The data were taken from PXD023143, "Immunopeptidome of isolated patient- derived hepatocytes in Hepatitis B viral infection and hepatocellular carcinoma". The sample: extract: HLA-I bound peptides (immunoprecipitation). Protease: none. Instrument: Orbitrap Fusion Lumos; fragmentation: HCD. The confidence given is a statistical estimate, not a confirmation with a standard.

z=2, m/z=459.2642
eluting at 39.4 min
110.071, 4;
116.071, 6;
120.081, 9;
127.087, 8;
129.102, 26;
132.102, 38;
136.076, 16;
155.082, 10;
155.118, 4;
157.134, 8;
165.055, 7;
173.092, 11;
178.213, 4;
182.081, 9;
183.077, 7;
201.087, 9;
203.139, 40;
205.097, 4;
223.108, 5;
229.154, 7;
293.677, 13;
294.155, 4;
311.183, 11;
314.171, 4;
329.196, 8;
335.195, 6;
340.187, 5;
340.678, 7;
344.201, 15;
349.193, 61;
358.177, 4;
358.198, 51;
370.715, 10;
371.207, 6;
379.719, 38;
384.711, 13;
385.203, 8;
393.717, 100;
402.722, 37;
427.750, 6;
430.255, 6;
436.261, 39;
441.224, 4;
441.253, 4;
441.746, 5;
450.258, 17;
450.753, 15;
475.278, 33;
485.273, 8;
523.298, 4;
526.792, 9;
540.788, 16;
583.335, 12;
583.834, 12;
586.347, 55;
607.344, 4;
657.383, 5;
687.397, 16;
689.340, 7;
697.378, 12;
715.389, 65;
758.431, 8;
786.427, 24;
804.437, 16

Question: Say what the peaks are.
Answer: 132.102 = y1+, 203.139 = y2+, 607.344 = y5+, 155.082 = b2+, 311.183 = b3+, 586.347 = b5+, 293.677 = b5++, 715.389 = b6+, 358.198 = b6++, 786.427 = b7+, 393.717 = b7++, 314.171 = y3-H2O+, 294.155 = b3-NH3+, 441.224 = b4-NH3+, 697.378 = b6-H2O+, 349.193 = b6-H2O++, 384.711 = b7-H2O++, 385.203 = b7-NH3++, 127.087 = a2+, 687.397 = a6+, 758.431 = a7+, 450.258 = prec-H2O++, 450.753 = prec-NH3++, 173.092 = int(EA-CO), 183.077 = int(EA-H2O), 201.087 = int(EA), 120.081 = imm. F

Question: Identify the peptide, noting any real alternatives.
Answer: GPRFKEAL
Reliability: 90%

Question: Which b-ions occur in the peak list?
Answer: b2, b3, b5, b6 and b7.

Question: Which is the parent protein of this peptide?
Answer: Inositol 1,4,5-trisphosphate-gated calcium channel ITPR2 (ITPR2, Q14571), residues 1585 to 1592.

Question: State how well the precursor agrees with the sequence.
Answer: Using the theoretical m/z of 459.2638, one obtains an error of +0.9 ppm.